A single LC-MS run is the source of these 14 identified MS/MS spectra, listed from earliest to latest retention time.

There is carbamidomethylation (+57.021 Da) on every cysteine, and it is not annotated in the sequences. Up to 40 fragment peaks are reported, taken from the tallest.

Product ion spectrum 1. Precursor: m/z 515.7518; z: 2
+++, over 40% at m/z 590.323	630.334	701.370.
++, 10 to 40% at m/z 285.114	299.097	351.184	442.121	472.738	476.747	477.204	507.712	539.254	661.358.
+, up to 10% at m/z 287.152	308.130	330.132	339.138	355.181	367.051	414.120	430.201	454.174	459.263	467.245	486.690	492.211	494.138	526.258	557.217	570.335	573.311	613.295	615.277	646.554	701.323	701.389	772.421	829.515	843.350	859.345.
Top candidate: SGGGAAGNNGIR (90%)
Modified residues: none
Bond coverage: 5 of 11
Marked peaks:
y7++	351.184
y4	459.263
y5	573.311
y6-NH3	613.295
y6	630.334
y7	701.370
y8	772.421

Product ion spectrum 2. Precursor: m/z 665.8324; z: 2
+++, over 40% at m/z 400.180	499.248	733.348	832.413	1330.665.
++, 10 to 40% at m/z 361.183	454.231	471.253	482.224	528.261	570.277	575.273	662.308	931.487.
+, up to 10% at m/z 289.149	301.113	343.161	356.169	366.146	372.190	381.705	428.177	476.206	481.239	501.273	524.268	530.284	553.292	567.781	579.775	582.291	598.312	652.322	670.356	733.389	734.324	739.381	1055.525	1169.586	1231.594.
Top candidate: VGDQVVASVDADR (99%)
Modified residues: none
Bond coverage: 9 of 12
Marked peaks:
internal-GDQ	301.113
internal-DQV	343.161
y3	361.183
b4	400.180
a5	471.253
y4	476.206
b5-H2O	481.239
b5-NH3	482.224
b5	499.248
y10++	530.284
y5	575.273
b6	598.312
b7-NH3	652.322
y6	662.308
y7	733.348
y8	832.413
y9	931.487
y12	1231.594

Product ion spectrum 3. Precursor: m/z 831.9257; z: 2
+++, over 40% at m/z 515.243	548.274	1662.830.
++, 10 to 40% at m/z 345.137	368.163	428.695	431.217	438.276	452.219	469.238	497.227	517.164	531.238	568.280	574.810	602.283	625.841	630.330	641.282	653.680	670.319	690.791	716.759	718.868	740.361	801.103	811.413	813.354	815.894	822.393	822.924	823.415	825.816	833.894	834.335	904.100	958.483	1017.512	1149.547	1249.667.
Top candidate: VAGADTPQLYVTSGQR (90%)
Modified residues: none
Bond coverage: 4 of 15
Marked peaks:
b6-H2O	497.227
b6	515.243
y5	548.274
y10++	574.810
y6-NH3	630.330
b8	740.361
parent-H2O++	822.924
parent-NH3++	823.415
y11	1249.667

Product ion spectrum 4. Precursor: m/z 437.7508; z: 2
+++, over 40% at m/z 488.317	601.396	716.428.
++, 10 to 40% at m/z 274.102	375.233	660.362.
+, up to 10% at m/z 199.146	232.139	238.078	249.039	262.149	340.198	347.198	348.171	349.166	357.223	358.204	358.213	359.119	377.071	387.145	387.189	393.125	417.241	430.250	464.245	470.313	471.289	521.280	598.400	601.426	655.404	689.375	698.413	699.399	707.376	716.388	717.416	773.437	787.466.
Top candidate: SADILLSR (99%)
Modified residues: none
Bond coverage: 6 of 7
Marked peaks:
y2	262.149
b3	274.102
y3-H2O	357.223
y3-NH3	358.204
y3	375.233
b4	387.189
y4-NH3	471.289
y4	488.317
y5	601.396
y6-H2O	698.413
y6-NH3	699.399
y6	716.428
y7	787.466

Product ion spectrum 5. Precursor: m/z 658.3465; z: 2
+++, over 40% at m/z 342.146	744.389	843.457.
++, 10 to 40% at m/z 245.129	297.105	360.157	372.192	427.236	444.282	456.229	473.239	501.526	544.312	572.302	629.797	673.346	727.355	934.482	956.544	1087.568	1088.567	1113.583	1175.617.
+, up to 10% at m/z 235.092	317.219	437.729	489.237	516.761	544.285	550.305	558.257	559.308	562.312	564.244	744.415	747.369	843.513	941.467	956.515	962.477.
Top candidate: EVMIVANDPTVK (99%)
Modified residues: none
Bond coverage: 7 of 11
Marked peaks:
internal-MI	245.129
b3-H2O	342.146
b3	360.157
y4	444.282
b4	473.239
y10++	544.285
a5	544.312
y5	559.308
b5	572.302
y6	673.346
y7-NH3	727.355
y7	744.389
y8	843.457
y9	956.544
y10	1087.568
y10 M+1	1088.567

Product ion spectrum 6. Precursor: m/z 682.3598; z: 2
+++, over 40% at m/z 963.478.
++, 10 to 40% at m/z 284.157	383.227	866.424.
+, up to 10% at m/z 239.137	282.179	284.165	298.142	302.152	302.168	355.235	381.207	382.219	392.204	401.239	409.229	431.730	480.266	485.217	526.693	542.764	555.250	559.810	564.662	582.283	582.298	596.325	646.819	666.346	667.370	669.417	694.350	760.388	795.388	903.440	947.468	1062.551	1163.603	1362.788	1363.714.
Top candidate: TVTVPAEWAPHR (99%)
Modified residues: none
Bond coverage: 8 of 11
Marked peaks:
b3-H2O	284.157
internal-PAE	298.142
b3	302.168
b4-H2O	383.227
y3-NH3	392.204
b4	401.239
y3	409.229
y4	480.266
y10++	582.298
y5	666.346
y6	795.388
y7	866.424
y8	963.478
y9	1062.551
y10	1163.603
parent	1363.714

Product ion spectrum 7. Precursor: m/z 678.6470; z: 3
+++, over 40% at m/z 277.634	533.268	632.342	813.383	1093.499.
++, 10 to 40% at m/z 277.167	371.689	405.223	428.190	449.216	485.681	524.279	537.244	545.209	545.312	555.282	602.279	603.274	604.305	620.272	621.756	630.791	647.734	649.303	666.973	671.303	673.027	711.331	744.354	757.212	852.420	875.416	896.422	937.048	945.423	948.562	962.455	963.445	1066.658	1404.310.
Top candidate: APGGTWTAAQMSDQVEQTR (90%)
Modified residues: none
Bond coverage: 7 of 18
Marked peaks:
y6-H2O++	371.689
y4	533.268
y10-H2O++	602.279
y5	632.342
b7	671.303
b9	813.383
y7	875.416
y8-NH3	945.423
y8	962.455
y9	1093.499

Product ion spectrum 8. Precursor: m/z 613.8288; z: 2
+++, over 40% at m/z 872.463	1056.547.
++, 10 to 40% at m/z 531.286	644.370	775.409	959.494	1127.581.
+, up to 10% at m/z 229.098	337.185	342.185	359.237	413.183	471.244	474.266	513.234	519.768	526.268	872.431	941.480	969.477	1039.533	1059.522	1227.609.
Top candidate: VAPSPMIGDLAR (99%)
Modified residues: none
Bond coverage: 9 of 11
Marked peaks:
internal-PM	229.098
b4-H2O	337.185
internal-PMI	342.185
y3	359.237
internal-PSPM	413.183
y9-H2O++	471.244
y4	474.266
y10-H2O++	519.768
internal-PSPMI	526.268
y5	531.286
y6	644.370
y7	775.409
y8	872.463
y9-H2O	941.480
y9	959.494
y10	1056.547
y11	1127.581

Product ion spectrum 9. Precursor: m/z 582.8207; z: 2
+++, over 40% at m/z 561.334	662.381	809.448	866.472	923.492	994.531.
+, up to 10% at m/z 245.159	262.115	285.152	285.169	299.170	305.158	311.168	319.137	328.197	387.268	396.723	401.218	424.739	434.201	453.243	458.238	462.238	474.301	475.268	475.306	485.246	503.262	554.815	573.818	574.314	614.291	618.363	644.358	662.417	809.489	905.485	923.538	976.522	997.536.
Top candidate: GLAGGFTSSIVR (99%)
Modified residues: none
Bond coverage: 8 of 11
Marked peaks:
internal-GGF	262.115
b4	299.170
y3	387.268
y8-H2O++	424.739
y9-H2O++	453.243
y4	474.301
a6	475.268
b6-H2O	485.246
b6	503.262
y5	561.334
parent-H2O++	573.818
parent-NH3++	574.314
y6	662.381
y7	809.448
y8	866.472
y9-H2O	905.485
y9	923.492
y10-H2O	976.522
y10	994.531

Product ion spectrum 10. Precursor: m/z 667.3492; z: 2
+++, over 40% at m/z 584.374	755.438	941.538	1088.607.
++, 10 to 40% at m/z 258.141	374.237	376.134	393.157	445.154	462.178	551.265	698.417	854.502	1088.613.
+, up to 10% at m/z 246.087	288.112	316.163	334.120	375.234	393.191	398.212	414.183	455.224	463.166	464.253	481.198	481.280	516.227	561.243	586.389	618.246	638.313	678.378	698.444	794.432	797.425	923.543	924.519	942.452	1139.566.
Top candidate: NMFSVGNPIVQK (99%)
Modified residues: none
Bond coverage: 7 of 11
Marked peaks:
b2	246.087
y2-NH3	258.141
y3	374.237
b3-NH3	376.134
b3	393.157
b4-H2O	462.178
b4-NH3	463.166
b5-H2O	561.243
y5	584.374
y6	698.417
y7	755.438
y8	854.502
y9-NH3	924.519
y9	941.538
b9-H2O	942.452
y10	1088.607

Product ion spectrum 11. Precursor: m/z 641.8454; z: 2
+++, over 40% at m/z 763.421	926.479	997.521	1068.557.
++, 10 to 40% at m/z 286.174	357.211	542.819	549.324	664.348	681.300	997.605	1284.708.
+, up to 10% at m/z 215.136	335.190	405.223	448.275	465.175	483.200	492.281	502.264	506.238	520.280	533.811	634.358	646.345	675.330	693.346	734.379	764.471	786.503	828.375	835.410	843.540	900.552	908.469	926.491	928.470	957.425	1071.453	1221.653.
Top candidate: TIAAYVDTLTSK (99%)
Modified residues: none
Bond coverage: 8 of 11
Marked peaks:
b2	215.136
b3	286.174
y3	335.190
b4	357.211
y4	448.275
a5	492.281
b5-H2O	502.264
b5	520.280
y5	549.324
y6-H2O	646.345
y6	664.348
b7	734.379
y7	763.421
b8	835.410
y8-H2O	908.469
y8	926.479
y9	997.521
y10	1068.557

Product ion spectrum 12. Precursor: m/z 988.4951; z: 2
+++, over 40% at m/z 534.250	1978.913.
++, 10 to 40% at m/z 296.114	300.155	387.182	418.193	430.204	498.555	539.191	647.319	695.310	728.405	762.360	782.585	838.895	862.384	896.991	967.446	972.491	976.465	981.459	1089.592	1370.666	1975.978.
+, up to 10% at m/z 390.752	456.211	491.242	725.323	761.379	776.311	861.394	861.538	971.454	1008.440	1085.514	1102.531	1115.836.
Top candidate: DAISSQSATQILNLCAQR (90%)
Modified residues: only the fixed ones
Bond coverage: 7 of 17
Marked peaks:
b3	300.155
b4	387.182
b5-H2O	456.211
y4	534.250
y5	647.319
y6	761.379
b9	861.394
b10-H2O	971.454
b11-NH3	1085.514
b11	1102.531
parent	1975.978

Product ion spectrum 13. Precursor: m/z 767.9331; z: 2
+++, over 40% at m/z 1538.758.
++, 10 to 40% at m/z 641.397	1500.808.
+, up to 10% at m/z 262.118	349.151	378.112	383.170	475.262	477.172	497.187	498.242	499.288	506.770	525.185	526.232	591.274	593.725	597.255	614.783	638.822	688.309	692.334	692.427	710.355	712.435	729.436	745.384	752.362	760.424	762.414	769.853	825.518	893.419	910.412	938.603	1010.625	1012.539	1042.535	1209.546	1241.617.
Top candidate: TFNYALLAPQIVGK (90%)
Modified residues: none
Bond coverage: 5 of 13
Marked peaks:
b4	526.232
y6	641.397
b6-H2O	692.334
b6	710.355
y7	712.435
y8	825.518
y9	938.603

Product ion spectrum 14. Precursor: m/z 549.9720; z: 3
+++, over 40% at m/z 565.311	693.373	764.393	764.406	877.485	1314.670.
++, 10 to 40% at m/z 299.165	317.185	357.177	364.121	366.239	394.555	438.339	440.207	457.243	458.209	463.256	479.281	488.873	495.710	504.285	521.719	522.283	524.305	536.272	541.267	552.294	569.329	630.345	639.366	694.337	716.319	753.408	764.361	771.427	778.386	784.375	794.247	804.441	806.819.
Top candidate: TTLVDQLLAQSGVFR (90%)
Modified residues: none
Bond coverage: 4 of 14
Marked peaks:
internal-DQL	357.177
y5	565.311
y6	693.373
b7-H2O	753.408
y7	764.406
b7	771.427
y8	877.485

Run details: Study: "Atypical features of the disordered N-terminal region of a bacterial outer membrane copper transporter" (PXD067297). The sample originates from Caulobacter vibrioides NA1000. Caulobacter vibrioides strains with mutated or truncated PcoB (outer membrane copper transporter) and PcoA were compared by proteomics of periplasmic/outer membrane fractions. The study asks how the PcoB N-terminal domain affects PcoA and PcoB abundance and stability. Proteolysis was carried out with trypsin. The data come from timsTOF Pro.